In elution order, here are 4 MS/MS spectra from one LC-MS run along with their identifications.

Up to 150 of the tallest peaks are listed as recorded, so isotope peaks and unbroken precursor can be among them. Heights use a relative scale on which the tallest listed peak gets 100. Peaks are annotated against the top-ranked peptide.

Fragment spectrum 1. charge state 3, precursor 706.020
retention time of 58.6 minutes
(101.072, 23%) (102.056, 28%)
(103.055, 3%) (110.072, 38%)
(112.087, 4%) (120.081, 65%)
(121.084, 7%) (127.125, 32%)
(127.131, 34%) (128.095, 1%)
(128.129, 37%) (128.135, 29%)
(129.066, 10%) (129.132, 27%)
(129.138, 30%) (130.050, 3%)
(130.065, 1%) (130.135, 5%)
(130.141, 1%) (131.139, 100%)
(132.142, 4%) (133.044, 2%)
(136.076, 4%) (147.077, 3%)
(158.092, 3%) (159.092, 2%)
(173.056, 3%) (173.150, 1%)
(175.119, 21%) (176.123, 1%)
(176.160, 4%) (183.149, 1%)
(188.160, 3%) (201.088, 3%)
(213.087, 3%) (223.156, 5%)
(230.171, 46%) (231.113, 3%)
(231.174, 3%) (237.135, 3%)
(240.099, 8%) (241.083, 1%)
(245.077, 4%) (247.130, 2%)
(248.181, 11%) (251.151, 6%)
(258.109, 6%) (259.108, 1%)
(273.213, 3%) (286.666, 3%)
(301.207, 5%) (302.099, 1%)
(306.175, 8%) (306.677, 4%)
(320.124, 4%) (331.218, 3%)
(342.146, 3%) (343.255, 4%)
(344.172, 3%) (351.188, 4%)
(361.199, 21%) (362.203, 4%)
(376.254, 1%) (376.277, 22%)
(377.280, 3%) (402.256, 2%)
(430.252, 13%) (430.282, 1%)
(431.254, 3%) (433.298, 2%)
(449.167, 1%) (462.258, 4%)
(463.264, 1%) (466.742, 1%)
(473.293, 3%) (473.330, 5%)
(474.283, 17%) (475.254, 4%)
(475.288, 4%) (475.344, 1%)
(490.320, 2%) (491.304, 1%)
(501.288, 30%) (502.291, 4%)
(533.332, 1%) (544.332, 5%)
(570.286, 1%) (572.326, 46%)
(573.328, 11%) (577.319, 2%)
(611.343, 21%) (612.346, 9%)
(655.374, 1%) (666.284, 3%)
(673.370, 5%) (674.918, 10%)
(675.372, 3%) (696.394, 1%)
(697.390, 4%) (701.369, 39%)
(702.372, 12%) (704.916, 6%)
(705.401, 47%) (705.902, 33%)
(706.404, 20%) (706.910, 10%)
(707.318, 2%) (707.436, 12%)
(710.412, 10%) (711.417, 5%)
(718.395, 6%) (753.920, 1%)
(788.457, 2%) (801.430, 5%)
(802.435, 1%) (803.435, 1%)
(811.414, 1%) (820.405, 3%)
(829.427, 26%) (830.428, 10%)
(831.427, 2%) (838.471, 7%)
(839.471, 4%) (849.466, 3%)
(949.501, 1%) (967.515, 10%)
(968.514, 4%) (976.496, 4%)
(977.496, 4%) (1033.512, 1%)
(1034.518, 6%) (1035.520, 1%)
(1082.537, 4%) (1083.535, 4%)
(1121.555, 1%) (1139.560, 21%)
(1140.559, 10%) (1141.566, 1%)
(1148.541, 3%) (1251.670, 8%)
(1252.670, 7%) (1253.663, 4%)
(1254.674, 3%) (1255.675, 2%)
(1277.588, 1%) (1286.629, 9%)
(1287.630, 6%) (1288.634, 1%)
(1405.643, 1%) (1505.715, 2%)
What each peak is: 175.12 -> y1; 361.20 -> y2; 474.28 -> y3; 611.34 -> y4; 306.18 -> y4(2+); 710.41 -> y5; 838.47 -> y6; 967.52 -> y7; 1082.54 -> y8; 1139.56 -> y9; 570.29 -> y9(2+); 1286.63 -> y10; 301.21 -> b1; 430.25 -> b2; 501.29 -> b3; 572.33 -> b4; 701.37 -> b5; 829.43 -> b6; 976.50 -> b7; 1033.51 -> b8; 1148.54 -> b9; 1277.59 -> b10; 1405.64 -> b11; 158.09 -> y1-NH3; 344.17 -> y2-NH3; 949.50 -> y7-H2O; 475.25 -> y7-H2O(2+); 1121.56 -> y9-H2O; 811.41 -> b6-H2O; 273.21 -> a1; 402.26 -> a2; 473.29 -> a3; 544.33 -> a4; 673.37 -> a5; 801.43 -> a6; 173.06 -> int. GD; 201.09 -> int. EA; 223.16 -> int. HI-CO; 237.14 -> int. VH; 240.10 -> int. EQ-H2O; 245.08 -> int. DE; 251.15 -> int. HI; 258.11 -> int. EQ; 302.10 -> int. GDE; 320.12 -> int. FGD; 449.17 -> int. FGDE; 101.07 -> Imm-Q; 102.06 -> Imm-E; 110.07 -> Imm-H; 112.09 -> Imm-R-NH3; 120.08 -> Imm-F; 159.09 -> Imm-W; 230.17 -> cleaved tag; 127.13 -> reporter; 127.13 -> reporter; 128.13 -> reporter; 128.14 -> reporter; 129.13 -> reporter; 129.14 -> reporter; 130.14 -> reporter; 130.14 -> reporter; 131.14 -> reporter; 121.08 -> Imm-F iso1; 132.14 -> reporter iso1; 176.12 -> y1 iso1; 231.17 -> cleaved tag iso1; 306.68 -> y4(2+) iso1; 362.20 -> y2 iso1; 431.25 -> b2 iso1; 475.29 -> y3 iso1; 502.29 -> b3 iso1; 573.33 -> b4 iso1; 612.35 -> y4 iso1; 702.37 -> b5 iso1; 711.42 -> y5 iso1; 802.44 -> a6 iso1; 830.43 -> b6 iso1; 831.43 -> b6 iso2; 839.47 -> y6 iso1; 968.51 -> y7 iso1; 977.50 -> b7 iso1; 1034.52 -> b8 iso1; 1035.52 -> b8 iso2; 1083.54 -> y8 iso1; 1140.56 -> y9 iso1; 1141.57 -> y9 iso2; 1287.63 -> y10 iso1; 1288.63 -> y10 iso2
Matches: {"(+229.16)-AEAAEQFGDEQVHIWR picked at isotope +1": 0.99}
Mods: a TMT 6/10/11-plex tag on the N-terminus

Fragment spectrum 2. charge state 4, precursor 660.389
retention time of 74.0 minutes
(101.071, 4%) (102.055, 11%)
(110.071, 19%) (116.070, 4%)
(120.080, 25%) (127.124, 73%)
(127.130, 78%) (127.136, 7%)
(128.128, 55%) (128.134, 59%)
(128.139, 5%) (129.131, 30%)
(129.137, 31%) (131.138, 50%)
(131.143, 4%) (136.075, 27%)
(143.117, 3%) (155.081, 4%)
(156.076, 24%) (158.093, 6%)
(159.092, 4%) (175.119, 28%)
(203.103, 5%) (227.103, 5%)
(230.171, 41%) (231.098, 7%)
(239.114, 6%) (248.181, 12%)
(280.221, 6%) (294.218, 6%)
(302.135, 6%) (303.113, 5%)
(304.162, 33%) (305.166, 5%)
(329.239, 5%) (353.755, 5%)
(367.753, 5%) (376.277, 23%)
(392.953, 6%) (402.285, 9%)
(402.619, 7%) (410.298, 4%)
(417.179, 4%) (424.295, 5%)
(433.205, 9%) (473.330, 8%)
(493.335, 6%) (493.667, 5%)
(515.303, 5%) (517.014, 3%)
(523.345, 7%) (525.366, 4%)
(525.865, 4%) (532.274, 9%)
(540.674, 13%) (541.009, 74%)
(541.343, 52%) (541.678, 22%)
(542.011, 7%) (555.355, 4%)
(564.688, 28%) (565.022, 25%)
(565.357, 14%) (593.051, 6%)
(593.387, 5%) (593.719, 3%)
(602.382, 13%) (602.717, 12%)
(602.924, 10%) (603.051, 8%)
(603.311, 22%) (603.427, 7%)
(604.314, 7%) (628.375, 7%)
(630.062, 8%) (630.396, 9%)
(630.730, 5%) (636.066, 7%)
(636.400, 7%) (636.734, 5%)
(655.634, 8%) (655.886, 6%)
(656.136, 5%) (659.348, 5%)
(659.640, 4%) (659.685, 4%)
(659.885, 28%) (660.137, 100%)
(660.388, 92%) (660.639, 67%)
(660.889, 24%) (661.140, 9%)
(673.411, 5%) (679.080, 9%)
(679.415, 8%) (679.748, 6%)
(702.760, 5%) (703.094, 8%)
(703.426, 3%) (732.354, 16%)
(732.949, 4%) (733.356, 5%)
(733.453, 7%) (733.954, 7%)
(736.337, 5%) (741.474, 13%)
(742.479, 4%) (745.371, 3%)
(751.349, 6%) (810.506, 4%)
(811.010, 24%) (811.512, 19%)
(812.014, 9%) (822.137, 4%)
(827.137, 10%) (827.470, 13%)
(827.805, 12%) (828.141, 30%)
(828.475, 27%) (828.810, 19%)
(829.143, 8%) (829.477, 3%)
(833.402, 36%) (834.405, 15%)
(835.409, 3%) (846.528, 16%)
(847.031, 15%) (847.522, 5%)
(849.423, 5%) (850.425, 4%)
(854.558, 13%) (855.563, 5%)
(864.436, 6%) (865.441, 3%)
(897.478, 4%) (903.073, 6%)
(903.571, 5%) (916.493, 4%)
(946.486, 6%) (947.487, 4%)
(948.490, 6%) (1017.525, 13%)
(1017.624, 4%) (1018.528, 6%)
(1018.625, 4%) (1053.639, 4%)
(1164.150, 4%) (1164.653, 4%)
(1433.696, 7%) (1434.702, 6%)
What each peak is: 175.12 -> y1; 304.16 -> y2; 433.21 -> y3; 532.27 -> y4; 603.31 -> y5; 732.35 -> y6; 833.40 -> y7; 946.49 -> y8; 1017.53 -> y9; 1433.70 -> y13; 294.22 -> b1(2+); 367.75 -> b2(2+); 424.30 -> b3(2+); 602.92 -> b4(2+); 402.29 -> b4(3+); 811.01 -> b8(2+); 541.01 -> b8(3+); 846.53 -> b9(2+); 564.69 -> b9(3+); 903.07 -> b10(2+); 602.38 -> b10(3+); 636.07 -> b11(3+); 679.08 -> b12(3+); 1053.64 -> b13(2+); 702.76 -> b13(3+); 158.09 -> y1-NH3; 655.63 -> precursor-H2O(4+); 655.89 -> precursor-NH3(4+); 660.14 -> precursor(4+); 155.08 -> int. PG; 203.10 -> int. TE-CO; 231.10 -> int. TE; 302.14 -> int. TEA; 417.18 -> int. PGFD; 102.06 -> Imm-E; 120.08 -> Imm-F; 230.17 -> cleaved tag; 127.12 -> reporter; 127.13 -> reporter; 127.14 -> reporter; 128.13 -> reporter; 128.13 -> reporter; 128.14 -> reporter; 129.13 -> reporter; 129.14 -> reporter; 131.14 -> reporter; 131.14 -> reporter; 305.17 -> y2 iso1; 402.62 -> b4(3+) iso1; 541.34 -> b8(3+) iso1; 541.68 -> b8(3+) iso2; 542.01 -> b8(3+) iso3; 565.02 -> b9(3+) iso1; 565.36 -> b9(3+) iso2; 602.72 -> b10(3+) iso1; 603.05 -> b10(3+) iso2; 603.43 -> b4(2+) iso1; 604.31 -> y5 iso1; 636.40 -> b11(3+) iso1; 636.73 -> b11(3+) iso2; 656.14 -> precursor-NH3(4+) iso1; 660.39 -> precursor(4+) iso1; 660.64 -> precursor(4+) iso2; 660.89 -> precursor(4+) iso3; 679.42 -> b12(3+) iso1; 679.75 -> b12(3+) iso2; 703.09 -> b13(3+) iso1; 703.43 -> b13(3+) iso2; 733.36 -> y6 iso1; 811.51 -> b8(2+) iso1; 812.01 -> b8(2+) iso2; 834.41 -> y7 iso1; 835.41 -> y7 iso2; 847.03 -> b9(2+) iso1; 903.57 -> b10(2+) iso1; 947.49 -> y8 iso1; 1018.53 -> y9 iso1; 1434.70 -> y13 iso1
Matches: {"(+229.16)-K(+229.16)FLK(+229.16)PGFDAITEAVEER picked at isotope +1": 0.99}
Mods: a TMT 6/10/11-plex tag on the N-terminus, a TMT 6/10/11-plex tag on K1 and a TMT 6/10/11-plex tag on K4

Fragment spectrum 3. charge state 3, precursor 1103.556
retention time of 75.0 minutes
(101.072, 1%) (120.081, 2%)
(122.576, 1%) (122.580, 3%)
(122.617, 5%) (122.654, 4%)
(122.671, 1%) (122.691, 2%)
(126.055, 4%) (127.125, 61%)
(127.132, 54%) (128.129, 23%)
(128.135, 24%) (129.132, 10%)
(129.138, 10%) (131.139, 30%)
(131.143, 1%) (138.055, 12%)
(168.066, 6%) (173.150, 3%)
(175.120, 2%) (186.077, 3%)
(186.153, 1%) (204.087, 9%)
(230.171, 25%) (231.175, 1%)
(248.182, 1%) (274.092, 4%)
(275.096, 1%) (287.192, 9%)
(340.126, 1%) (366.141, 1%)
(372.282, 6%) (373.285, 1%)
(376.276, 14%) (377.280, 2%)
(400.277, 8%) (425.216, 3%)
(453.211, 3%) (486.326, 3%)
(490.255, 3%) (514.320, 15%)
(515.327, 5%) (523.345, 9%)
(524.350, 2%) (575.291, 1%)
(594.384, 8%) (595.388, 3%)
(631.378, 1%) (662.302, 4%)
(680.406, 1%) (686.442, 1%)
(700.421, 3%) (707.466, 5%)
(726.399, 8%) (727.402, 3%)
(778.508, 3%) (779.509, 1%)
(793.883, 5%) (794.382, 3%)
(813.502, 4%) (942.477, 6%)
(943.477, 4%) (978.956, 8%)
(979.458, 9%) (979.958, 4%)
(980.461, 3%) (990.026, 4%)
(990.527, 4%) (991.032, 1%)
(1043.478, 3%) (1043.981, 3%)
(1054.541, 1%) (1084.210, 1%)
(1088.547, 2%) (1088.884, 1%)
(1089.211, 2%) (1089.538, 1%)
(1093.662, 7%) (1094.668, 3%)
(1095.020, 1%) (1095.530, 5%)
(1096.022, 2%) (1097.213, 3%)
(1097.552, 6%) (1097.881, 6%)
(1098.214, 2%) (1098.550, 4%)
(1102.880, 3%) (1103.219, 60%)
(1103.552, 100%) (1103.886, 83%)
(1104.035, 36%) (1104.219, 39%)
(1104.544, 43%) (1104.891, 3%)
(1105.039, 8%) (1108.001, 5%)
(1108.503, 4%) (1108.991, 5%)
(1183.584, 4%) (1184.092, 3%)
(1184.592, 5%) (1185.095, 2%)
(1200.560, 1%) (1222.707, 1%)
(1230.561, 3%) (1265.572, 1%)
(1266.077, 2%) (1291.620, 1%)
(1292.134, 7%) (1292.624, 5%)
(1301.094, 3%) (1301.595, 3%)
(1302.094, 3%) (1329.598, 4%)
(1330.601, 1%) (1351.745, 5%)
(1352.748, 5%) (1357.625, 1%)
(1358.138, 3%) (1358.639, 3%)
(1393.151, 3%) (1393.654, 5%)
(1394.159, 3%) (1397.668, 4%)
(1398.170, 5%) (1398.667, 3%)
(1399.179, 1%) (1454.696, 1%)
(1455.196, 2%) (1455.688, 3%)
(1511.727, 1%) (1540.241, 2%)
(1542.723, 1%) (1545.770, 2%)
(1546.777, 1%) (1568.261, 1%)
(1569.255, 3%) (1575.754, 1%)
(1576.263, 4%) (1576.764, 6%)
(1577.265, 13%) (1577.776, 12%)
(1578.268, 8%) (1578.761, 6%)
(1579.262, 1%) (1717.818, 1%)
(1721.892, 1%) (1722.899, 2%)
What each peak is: 376.28 -> y1; 523.35 -> y2; 594.38 -> y3; 707.47 -> y4; 778.51 -> y5; 1093.66 -> y8; 1222.71 -> y9; 1351.75 -> y10; 1721.89 -> y14; 990.03 -> y16(2+); 1054.54 -> y17(2+); 1183.58 -> y19(2+); 1291.62 -> y21(2+); 1397.67 -> y23(2+); 1454.70 -> y24(2+); 287.19 -> b1; 400.28 -> b2; 514.32 -> b3; 726.40 -> b5; 942.48 -> b7; 1200.56 -> b9; 1329.60 -> b10; 793.88 -> b12(2+); 978.96 -> b16(2+); 1043.48 -> b17(2+); 1108.00 -> b18(2+); 1265.57 -> b21(2+); 1301.09 -> b22(2+); 1357.63 -> b23(2+); 1393.15 -> b24(2+); 372.28 -> a2; 486.33 -> a3; 1097.21 -> precursor-H2O(3+); 1103.22 -> precursor(3+); 120.08 -> Imm-F; 230.17 -> cleaved tag; 127.13 -> reporter; 127.13 -> reporter; 128.13 -> reporter; 128.14 -> reporter; 129.13 -> reporter; 129.14 -> reporter; 131.14 -> reporter; 131.14 -> reporter; 231.18 -> cleaved tag iso1; 373.29 -> a2 iso1; 377.28 -> y1 iso1; 515.33 -> b3 iso1; 524.35 -> y2 iso1; 595.39 -> y3 iso1; 727.40 -> b5 iso1; 779.51 -> y5 iso1; 794.38 -> b12(2+) iso1; 943.48 -> b7 iso1; 979.46 -> b16(2+) iso1; 979.96 -> b16(2+) iso2; 980.46 -> b16(2+) iso3; 990.53 -> y16(2+) iso1; 991.03 -> y16(2+) iso2; 1043.98 -> b17(2+) iso1; 1094.67 -> y8 iso1; 1097.55 -> precursor-H2O(3+) iso1; 1097.88 -> precursor-H2O(3+) iso2; 1098.21 -> precursor-H2O(3+) iso3; 1103.55 -> precursor(3+) iso1; 1103.89 -> precursor(3+) iso2; 1104.22 -> precursor(3+) iso3; 1108.50 -> b18(2+) iso1; 1184.09 -> y19(2+) iso1; 1184.59 -> y19(2+) iso2; 1185.10 -> y19(2+) iso3; 1266.08 -> b21(2+) iso1; 1301.60 -> b22(2+) iso1; 1302.09 -> b22(2+) iso2; 1330.60 -> b10 iso1; 1352.75 -> y10 iso1; 1393.65 -> b24(2+) iso1; 1394.16 -> b24(2+) iso2; 1398.17 -> y23(2+) iso1; 1398.67 -> y23(2+) iso2; 1399.18 -> y23(2+) iso3; 1455.20 -> y24(2+) iso1; 1455.69 -> y24(2+) iso2; 1722.90 -> y14 iso1
Matches: {"(+229.16)-GINPDTDEEETRPASDEEPFAALAFK(+229.16) picked at isotope +1": 0.99}
Mods: a TMT 6/10/11-plex tag on the N-terminus and a TMT 6/10/11-plex tag on K26

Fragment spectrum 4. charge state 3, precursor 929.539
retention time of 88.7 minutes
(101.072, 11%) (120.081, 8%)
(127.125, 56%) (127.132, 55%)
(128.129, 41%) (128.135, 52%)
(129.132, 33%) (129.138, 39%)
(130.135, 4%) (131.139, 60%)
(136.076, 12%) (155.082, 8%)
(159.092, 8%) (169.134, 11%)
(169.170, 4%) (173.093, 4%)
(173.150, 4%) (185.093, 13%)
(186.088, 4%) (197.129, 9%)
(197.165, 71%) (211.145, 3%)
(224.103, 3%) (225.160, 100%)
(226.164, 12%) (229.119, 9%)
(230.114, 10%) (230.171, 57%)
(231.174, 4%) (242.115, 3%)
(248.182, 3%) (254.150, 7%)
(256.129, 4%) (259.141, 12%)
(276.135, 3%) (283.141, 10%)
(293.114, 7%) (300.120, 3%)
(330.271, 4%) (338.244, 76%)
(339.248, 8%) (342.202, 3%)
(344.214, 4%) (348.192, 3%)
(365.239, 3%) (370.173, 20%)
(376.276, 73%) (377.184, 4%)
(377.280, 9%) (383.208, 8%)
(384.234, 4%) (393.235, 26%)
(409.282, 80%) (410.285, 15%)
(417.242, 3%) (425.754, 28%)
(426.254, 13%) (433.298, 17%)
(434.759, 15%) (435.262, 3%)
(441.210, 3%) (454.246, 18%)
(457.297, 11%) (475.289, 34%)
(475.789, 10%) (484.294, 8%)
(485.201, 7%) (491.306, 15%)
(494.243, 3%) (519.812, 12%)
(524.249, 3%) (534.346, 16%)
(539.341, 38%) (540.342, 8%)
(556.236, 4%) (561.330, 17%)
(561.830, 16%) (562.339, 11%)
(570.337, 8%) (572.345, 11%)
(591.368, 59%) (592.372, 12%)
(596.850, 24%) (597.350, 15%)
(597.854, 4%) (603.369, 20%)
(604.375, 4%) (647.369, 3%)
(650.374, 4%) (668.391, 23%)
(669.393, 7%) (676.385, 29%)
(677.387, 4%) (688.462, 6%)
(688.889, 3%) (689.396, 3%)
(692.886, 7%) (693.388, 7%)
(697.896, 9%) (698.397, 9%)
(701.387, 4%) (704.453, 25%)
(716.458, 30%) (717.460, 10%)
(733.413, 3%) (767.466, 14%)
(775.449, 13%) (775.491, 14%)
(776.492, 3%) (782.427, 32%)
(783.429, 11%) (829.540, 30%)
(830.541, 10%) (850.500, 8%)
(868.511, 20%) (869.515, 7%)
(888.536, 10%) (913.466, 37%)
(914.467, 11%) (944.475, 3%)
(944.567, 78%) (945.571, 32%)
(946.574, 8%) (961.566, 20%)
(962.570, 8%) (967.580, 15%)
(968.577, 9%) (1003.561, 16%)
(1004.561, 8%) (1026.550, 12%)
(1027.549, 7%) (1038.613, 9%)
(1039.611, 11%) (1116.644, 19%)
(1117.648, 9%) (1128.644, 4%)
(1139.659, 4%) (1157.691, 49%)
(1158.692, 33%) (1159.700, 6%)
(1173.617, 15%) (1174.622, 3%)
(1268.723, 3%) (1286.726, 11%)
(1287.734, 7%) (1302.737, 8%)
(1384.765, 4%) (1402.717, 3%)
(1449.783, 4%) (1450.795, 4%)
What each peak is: 376.28 -> y1; 491.31 -> y2; 676.39 -> y4; 775.45 -> y5; 888.54 -> y6; 1003.56 -> y7; 1116.64 -> y8; 1302.74 -> y10; 344.21 -> b1; 457.30 -> b2; 668.39 -> b4; 767.47 -> b5; 868.51 -> b6; 967.58 -> b7; 1038.61 -> b8; 1139.66 -> b9; 650.37 -> b4-H2O; 850.50 -> b6-H2O; 230.17 -> cleaved tag; 127.13 -> reporter; 127.13 -> reporter; 128.13 -> reporter; 128.14 -> reporter; 129.13 -> reporter; 129.14 -> reporter; 130.14 -> reporter; 131.14 -> reporter; 231.17 -> cleaved tag iso1; 377.28 -> y1 iso1; 669.39 -> b4 iso1; 677.39 -> y4 iso1; 869.52 -> b6 iso1; 968.58 -> b7 iso1; 1004.56 -> y7 iso1; 1039.61 -> b8 iso1; 1117.65 -> y8 iso1
Matches: {"(+229.16)-NLPNVTVATATTASVLDIVNADK(+229.16) picked at isotope +1": 0.90}
Mods: a TMT 6/10/11-plex tag on the N-terminus and a TMT 6/10/11-plex tag on K23

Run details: Proteins were digested with trypsin. Recorded with HCD fragmentation (instrument: Q Exactive).